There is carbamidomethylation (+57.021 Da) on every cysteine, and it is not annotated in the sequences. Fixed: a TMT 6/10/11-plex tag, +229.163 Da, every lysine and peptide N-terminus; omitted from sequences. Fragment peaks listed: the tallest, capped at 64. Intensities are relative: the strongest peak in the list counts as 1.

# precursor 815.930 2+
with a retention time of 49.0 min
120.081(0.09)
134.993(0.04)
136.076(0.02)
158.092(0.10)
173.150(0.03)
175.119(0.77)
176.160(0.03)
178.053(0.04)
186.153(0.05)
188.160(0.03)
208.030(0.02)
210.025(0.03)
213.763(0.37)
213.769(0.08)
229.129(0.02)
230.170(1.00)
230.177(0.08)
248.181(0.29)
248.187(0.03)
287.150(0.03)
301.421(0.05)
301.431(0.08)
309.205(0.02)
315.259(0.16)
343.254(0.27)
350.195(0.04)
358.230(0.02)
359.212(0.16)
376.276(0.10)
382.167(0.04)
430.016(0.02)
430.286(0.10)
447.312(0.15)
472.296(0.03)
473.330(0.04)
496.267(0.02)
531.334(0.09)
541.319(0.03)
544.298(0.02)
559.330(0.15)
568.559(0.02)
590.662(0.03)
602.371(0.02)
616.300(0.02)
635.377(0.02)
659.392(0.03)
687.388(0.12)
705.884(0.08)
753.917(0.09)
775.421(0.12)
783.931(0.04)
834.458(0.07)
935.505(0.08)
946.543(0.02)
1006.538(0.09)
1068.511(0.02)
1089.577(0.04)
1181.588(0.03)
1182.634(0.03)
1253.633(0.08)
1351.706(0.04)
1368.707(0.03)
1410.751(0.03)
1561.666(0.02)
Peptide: ISEQFTAM[Oxidation]FRR, probability 99%
Modified residues: oxidation on M8
Molecular formula: C69[13C]4H116N19[15N]O20S
Matched intensity: 54%
Cleavages seen: 8 of 10
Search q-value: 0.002
Neutral mass: 1629.845 Da
Order taken from the database: M8-R10
Matched peaks: Imm-F = 120.08, y1-NH3 = 158.09, y1 = 175.12, cleaved tag = 230.17, a1 = 315.26, b1 = 343.25, b2 = 430.29, a3 = 531.33, b3-H2O = 541.32, b3 = 559.33, a4 = 659.39, b4 = 687.39, prec-CH4SO++ = 783.93, b5 = 834.46, b6 = 935.51, b7 = 1006.54, b8-CH4SO = 1089.58

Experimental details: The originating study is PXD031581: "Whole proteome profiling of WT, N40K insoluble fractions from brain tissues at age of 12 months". The sample was sourced from Mus musculus. Experimental condition: run type: fraction series; material: hippocampus; time: 12 months of age; extract: RIPA-insoluble fraction (8 M urea, 2% SDS); tmt mix: wild type and N40K transgenic; fraction: 32. Proteins were subjected to digestion with trypsin. Fragmentation was carried out by HCD, with Q Exactive HF as the instrument.